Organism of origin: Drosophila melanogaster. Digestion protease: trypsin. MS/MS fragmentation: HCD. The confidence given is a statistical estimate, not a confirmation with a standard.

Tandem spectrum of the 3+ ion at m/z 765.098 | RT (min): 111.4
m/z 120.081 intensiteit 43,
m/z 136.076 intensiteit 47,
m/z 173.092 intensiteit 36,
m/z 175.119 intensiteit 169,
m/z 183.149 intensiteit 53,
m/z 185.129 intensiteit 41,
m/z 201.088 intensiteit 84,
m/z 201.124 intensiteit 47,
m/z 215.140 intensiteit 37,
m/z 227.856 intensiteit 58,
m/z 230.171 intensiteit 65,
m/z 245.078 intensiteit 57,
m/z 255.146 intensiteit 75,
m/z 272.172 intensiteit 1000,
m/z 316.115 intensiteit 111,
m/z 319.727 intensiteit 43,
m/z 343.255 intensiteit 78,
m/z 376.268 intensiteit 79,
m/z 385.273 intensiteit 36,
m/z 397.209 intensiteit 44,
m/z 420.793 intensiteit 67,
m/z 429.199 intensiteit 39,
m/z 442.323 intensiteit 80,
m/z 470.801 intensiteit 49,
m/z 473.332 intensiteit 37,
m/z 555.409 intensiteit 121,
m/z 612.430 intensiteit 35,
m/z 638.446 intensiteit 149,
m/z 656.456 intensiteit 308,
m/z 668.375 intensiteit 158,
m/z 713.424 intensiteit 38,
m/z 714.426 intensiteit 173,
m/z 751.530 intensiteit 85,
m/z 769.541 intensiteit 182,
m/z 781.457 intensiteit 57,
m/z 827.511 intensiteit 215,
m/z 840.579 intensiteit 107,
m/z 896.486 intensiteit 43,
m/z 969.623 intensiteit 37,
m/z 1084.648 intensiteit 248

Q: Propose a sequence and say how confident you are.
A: (tmt)-IVITIAEDLAEDIPIADPR (confidence 99%)

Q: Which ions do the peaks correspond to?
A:
int. AE-CO: 173.092
y1: 175.119
int. IA: 185.129
int. AE: 201.088
int. IT: 215.140
cleaved tag: 230.171
int. ED: 245.078
y2-NH3: 255.146
y2: 272.172
int. AED: 316.115
b1: 343.255
int. PIAD: 397.209
int. IAED: 429.199
b2: 442.323
b3: 555.409
b4-H2O: 638.446
b4: 656.456
y6: 668.375
b5-H2O: 751.530
b5: 769.541
y7: 781.457
b6: 840.579
y8: 896.486
b7: 969.623
b8: 1084.648

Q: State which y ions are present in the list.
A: y1, y2, y6, y7 and y8.

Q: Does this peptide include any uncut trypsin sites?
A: None were missed.